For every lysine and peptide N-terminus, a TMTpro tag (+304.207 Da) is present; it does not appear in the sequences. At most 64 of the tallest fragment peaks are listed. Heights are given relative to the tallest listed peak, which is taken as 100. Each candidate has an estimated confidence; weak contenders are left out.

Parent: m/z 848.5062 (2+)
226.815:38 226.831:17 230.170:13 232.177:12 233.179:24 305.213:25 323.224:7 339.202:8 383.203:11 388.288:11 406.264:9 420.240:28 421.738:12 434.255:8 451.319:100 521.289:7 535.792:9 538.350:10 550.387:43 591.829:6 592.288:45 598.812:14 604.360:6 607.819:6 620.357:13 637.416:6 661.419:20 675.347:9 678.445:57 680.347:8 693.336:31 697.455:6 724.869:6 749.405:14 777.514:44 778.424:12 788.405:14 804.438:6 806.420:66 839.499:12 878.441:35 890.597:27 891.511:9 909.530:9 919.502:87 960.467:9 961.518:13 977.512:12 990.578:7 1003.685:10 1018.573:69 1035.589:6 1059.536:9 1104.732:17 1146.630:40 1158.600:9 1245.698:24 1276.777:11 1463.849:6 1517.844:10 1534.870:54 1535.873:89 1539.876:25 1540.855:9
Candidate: DGDTLLVQVK
Confidence: 99%
Mods: only the fixed ones | Chemical formula: C63[13C]14H132N14[15N]4O23 | Error: -5.0 ppm | Explained intensity: 57%
Assigned peaks:
ion	m/z
cleaved tag	305.213
b1	420.240
y1	451.319
y2	550.387
b3	592.288
y3-NH3	661.419
y3	678.445
b4	693.336
y4	777.514
a5	778.424
b5-H2O	788.405
b5	806.420
prec-H2O++	839.499
y5	890.597
a6	891.511
b6	919.502
a7	990.578
y6	1003.685
b7	1018.573
y7	1104.732
b8	1146.630
b9	1245.698
y9	1276.777

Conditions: Digestion of the proteins employed trypsin. Measured on Orbitrap Fusion Lumos.